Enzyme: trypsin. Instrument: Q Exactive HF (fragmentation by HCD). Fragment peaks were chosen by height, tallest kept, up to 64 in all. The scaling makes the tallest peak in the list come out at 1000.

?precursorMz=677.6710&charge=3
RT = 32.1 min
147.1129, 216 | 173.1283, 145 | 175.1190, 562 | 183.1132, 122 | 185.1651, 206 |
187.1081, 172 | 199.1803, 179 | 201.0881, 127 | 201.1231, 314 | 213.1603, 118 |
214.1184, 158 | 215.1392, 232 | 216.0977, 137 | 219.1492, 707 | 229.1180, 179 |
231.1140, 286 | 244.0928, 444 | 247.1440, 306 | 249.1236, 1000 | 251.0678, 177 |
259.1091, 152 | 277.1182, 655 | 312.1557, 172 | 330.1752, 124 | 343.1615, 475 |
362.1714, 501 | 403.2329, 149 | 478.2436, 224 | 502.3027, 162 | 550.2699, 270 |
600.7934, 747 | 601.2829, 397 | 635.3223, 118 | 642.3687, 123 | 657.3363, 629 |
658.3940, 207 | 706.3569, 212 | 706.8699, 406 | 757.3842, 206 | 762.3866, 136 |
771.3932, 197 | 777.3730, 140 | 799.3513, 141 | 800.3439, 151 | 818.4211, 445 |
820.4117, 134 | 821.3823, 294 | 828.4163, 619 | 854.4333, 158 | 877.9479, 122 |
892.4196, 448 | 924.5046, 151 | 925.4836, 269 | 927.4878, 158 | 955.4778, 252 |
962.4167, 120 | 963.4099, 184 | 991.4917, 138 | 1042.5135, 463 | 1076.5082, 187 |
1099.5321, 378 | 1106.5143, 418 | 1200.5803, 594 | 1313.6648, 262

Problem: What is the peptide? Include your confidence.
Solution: EFVNEVITGSHC[Carbamidomethyl]GVVLDR - 99%

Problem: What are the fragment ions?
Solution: 175.1190 -> y1, 185.1651 -> internal VI-CO, 201.1231 -> internal EV-CO, 213.1603 -> internal VI, 214.1184 -> internal VN, 215.1392 -> internal IT, 216.0977 -> internal NE-CO, 219.1492 -> internal FV-CO, 229.1180 -> internal EV, 244.0928 -> internal NE, 247.1440 -> internal FV, 249.1236 -> a2, 259.1091 -> b2-H2O, 277.1182 -> b2, 343.1615 -> internal VNE, 403.2329 -> y3, 478.2436 -> y8 2+, 502.3027 -> y4, 550.2699 -> y10 2+, 600.7934 -> y11 2+, 657.3363 -> y12 2+, 658.3940 -> y6, 706.8699 -> y13 2+, 762.3866 -> y14-H2O 2+, 771.3932 -> y14 2+, 818.4211 -> y7, 828.4163 -> y15 2+, 877.9479 -> y16 2+, 955.4778 -> y8, 1042.5135 -> y9, 1099.5321 -> y10, 1200.5803 -> y11, 1313.6648 -> y12

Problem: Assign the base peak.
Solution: Assignment for m/z 249.1236: a2, i.e. the first 2 residues (EF), charge 1+, minus CO.

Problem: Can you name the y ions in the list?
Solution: y1, y3, y4, y6, y7, y8, y9, y10, y11, y12, y13, y14, y15 and y16.

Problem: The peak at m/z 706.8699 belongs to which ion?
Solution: The ion at m/z 706.8699 is y13 2+, corresponding to the last 13 residues (VITGSHCGVVLDR), charge 2+.

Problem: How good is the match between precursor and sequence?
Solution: Against the calculated m/z of 677.6703, the error is +1.0 ppm.